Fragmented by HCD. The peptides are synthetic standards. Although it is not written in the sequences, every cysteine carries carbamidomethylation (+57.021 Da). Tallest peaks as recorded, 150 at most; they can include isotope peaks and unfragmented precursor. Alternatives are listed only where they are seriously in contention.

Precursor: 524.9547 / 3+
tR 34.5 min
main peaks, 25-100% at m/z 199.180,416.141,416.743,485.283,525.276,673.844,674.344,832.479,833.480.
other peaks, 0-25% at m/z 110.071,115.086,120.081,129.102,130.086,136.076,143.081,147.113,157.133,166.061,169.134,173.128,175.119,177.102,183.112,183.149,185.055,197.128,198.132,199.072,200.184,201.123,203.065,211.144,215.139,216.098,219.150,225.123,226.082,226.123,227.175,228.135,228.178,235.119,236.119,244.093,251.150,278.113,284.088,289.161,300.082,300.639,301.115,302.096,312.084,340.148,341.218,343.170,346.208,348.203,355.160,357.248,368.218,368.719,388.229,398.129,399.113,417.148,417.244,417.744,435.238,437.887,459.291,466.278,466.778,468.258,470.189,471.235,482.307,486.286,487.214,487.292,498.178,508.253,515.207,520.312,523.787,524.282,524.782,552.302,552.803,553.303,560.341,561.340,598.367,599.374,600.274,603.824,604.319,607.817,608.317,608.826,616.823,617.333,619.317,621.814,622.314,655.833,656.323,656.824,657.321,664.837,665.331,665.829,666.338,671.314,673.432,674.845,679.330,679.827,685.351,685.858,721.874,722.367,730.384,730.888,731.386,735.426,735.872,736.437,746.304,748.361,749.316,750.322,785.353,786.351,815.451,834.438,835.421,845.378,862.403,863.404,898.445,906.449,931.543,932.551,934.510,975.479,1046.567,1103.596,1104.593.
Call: LINEGDVPHLPVNR
Match confidence: high, 99%
PTMs: none; Molecular formula: C69H113N21O21; Explained intensity: 74%; Backbone bonds with an ion: 13 of 13; Measured neutral mass: 1571.842 Da; Order not shown by the fragments: none
Peaks accounted for: imm H (110.071), int VP-CO (169.134), y1 (175.119), int LP-CO (183.149), int VP (197.128), int VP 13C (198.132), a2 (199.180), a2 13C (200.184), int LP (211.144), int NE-CO (216.098), int NE-H2O (226.082), b2 (227.175), int IN (228.135), b2 13C (228.178), int PH (235.119), int NE (244.093), int HL (251.150), int EGD-H2O (284.088), y2 (289.161), int NEG (301.115), int EGD (302.096), b3 (341.218), int PHL (348.203), y6^2 (368.218), y6^2 13C (368.719), y3 (388.229), int NEGD (416.141), y7^2 (416.743), int NEGD 13C (417.148), y7^2 13C (417.244), y7^2 13C2 (417.744), y8^2 (466.278), y8^2 13C (466.778), y4-NH3 (468.258), y4 (485.283), y4 13C (486.286), y4 13C2 (487.292), y10^2 (552.302), y10^2 13C (552.803), y10^2 13C2 (553.303), y5 (598.367), y5 13C (599.374), y11-H2O^2 (607.817), y11-H2O^2 13C (608.317), y11^2 (616.823), y12-H2O^2 (664.837), y12-NH3^2 (665.331), y12-NH3^2 13C (665.829), y12^2 (673.844), y12^2 13C (674.344), y12^2 13C2 (674.845), y13-NH3^2 (721.874), y13^2 (730.384), y13^2 13C (730.888), y13^2 13C2 (731.386), y6 (735.426), y7-NH3 (815.451), y7 (832.479), y7 13C (833.480), y8 (931.543), y8 13C (932.551), y9 (1046.567), y10 (1103.596), y10 13C (1104.593)